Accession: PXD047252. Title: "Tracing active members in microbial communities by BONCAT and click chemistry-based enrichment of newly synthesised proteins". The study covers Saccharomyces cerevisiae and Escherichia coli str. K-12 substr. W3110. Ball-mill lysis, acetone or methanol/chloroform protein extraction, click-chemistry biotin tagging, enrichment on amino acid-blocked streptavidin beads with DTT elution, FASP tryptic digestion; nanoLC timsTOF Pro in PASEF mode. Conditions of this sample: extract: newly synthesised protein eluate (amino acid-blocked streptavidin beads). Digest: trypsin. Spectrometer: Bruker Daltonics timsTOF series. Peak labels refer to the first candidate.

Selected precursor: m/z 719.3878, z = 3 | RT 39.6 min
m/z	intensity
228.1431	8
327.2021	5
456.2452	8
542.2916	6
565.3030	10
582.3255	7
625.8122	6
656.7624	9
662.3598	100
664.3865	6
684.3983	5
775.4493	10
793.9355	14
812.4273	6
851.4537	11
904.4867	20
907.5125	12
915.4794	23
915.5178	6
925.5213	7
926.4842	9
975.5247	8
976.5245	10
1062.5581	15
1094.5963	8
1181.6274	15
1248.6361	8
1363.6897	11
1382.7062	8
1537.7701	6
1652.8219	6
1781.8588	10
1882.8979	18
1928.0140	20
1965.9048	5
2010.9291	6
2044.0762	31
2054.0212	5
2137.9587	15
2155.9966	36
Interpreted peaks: y4 (565.3030); y5 +P (662.3598); y6 +I (775.4493); y7 +E (904.4867); y8 +A (975.5247); y9 +S (1062.5581); y10 +W (1248.6361); y13 2+ +PKL (793.9355); y15 2+ +EN (915.4794); b3 +LNV (327.2021); b4 +E (456.2452); b9 (1094.5963); b10 +S (1181.6274); b12-H2O (1363.6897); y8 M+1 (976.5245)
Best match: LNVENPKLWSAEIPNLYR
Certainty: possible, 50%
Alternative assignments: LNVENPKLWSAEIPNIYR (possible, 50%)